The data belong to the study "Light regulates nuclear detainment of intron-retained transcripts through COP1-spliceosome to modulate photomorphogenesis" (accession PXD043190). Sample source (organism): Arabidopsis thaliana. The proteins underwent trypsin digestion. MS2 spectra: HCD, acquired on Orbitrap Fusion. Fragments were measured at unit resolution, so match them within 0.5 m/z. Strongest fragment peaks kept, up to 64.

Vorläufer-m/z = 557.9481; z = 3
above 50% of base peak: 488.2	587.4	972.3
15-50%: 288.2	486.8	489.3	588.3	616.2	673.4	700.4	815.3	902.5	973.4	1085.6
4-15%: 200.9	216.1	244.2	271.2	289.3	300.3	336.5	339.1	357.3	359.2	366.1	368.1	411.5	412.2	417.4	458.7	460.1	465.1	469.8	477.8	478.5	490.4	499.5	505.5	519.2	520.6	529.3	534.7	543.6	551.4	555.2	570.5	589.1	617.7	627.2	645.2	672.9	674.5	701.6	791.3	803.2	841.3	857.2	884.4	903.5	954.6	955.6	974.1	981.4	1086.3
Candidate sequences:
* SDREQGPSDLVAELR, probability 0.99
PTMs: none | Elemental formula: C68H114N22O27 | Matched intensity: 63% | Neutral mass: 1670.822 Da | Residues the ladder does not order: S1-R3, E4-Q5, V11-A12, L14-R15
Marked peaks:
271.2	y2-NH3
288.2	y2
359.2	b3
417.4	y3
477.8	b9-H2O++
486.8	b9++
488.2	y4 or b4
543.6	b10++
587.4	y5
588.3	y5 M+1
616.2	b5
673.4	b6
674.5	b6 M+1
700.4	y6
701.6	y6 M+1
815.3	y7
857.2	b8
902.5	y8
903.5	y8 M+1
972.3	b9
973.4	b9 M+1
1085.6	b10